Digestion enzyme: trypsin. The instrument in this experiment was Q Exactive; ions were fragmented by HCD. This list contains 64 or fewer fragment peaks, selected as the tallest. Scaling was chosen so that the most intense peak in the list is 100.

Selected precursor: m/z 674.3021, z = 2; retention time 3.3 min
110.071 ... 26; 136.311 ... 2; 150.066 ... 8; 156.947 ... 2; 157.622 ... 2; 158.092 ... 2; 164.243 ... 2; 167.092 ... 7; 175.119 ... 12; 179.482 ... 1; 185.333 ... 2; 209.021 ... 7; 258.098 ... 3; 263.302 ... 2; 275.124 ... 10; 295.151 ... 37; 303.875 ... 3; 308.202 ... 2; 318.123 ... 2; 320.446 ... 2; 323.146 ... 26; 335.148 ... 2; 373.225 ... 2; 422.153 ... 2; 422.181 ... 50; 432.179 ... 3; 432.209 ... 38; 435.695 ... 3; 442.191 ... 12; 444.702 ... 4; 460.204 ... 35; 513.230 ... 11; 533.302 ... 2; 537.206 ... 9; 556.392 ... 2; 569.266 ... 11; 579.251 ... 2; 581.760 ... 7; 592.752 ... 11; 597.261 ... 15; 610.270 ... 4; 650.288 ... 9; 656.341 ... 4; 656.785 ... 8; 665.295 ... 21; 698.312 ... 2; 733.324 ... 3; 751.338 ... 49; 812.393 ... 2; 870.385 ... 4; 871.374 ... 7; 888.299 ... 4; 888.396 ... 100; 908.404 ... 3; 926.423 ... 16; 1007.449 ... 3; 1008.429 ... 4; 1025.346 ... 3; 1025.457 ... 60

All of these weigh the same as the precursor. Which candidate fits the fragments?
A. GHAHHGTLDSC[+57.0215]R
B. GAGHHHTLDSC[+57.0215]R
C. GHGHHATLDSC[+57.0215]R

B
b and y ion matches: 9 for A, 17 for B and 9 for C.

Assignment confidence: 99%
Fragment matches:
110.071  immonium H
158.092  a3
175.119  y1
275.124  int(HH)
295.151  a4
318.123  y2-NH3
323.146  b4
335.148  y2
422.181  y3
432.209  a5
435.695  y7-H2O^2+
442.191  b5-H2O
444.702  y7^2+
460.204  b5
513.230  y8^2+
537.206  y4
569.266  a6
579.251  b6-H2O
581.760  y9^2+
597.261  b6
610.270  y10^2+
650.288  y5
665.295  prec-H2O^2+
698.312  b7
733.324  y6-H2O
751.338  y6
870.385  y7-H2O
871.374  y7-NH3
888.396  y7
908.404  b9-H2O
926.423  b9
1007.449  y8-H2O
1008.429  y8-NH3
1025.457  y8